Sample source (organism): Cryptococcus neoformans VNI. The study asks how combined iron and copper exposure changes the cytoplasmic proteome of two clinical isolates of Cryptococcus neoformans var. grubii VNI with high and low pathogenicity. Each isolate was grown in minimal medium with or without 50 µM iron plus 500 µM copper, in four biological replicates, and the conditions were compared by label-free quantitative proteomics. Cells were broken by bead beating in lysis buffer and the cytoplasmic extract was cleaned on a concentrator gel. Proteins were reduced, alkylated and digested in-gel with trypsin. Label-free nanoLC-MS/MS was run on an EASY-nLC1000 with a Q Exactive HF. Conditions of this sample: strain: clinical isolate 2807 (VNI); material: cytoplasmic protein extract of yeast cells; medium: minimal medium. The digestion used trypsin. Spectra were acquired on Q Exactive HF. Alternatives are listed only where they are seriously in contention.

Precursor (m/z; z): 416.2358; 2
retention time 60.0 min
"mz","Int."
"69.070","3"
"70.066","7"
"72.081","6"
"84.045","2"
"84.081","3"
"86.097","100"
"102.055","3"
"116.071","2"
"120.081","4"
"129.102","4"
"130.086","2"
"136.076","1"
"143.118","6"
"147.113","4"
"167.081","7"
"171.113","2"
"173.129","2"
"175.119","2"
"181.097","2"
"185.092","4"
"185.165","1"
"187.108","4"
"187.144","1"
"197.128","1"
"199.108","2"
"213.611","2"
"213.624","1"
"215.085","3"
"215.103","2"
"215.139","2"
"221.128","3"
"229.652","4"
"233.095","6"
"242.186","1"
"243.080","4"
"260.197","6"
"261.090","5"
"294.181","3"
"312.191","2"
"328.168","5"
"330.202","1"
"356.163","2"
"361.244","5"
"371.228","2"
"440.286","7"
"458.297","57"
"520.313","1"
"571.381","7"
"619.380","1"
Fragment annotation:
m/z 147.11: y(1)
m/z 260.20: y(2)
m/z 361.24: y(3)
m/z 458.30: y(4)
m/z 229.65: y(4)++
m/z 571.38: y(5)
m/z 261.09: b(2)
m/z 129.10: y(1)-H2O
m/z 130.09: y(1)-NH3
m/z 242.19: y(2)-H2O
m/z 440.29: y(4)-H2O
m/z 243.08: b(2)-H2O
m/z 356.16: b(3)-H2O
m/z 102.06: a(1)
m/z 233.10: a(2)
m/z 171.11: internal PT-CO
m/z 181.10: internal PT-H2O
m/z 187.14: internal TL-CO
m/z 197.13: internal TL-H2O
m/z 199.11: internal PT
m/z 215.14: internal TL
m/z 294.18: internal IPT-H2O
m/z 312.19: internal IPT
m/z 70.07: immonium P
m/z 84.05: immonium E-H2O
m/z 84.08: immonium K-NH3
m/z 86.10: immonium L/I
Rank 1: EMIPTLK
Confidence: 99%
Other possibilities: nothing close
Elemental formula: C37H66N8O11S
Monoisotopic mass: 830.4572 Da
Error: -0.2 ppm
Intensity explained: 80%
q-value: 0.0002
Protein's organism: Cryptococcus neoformans
Observed mass: 830.457 Da
Stretches of unproven order: E1-M2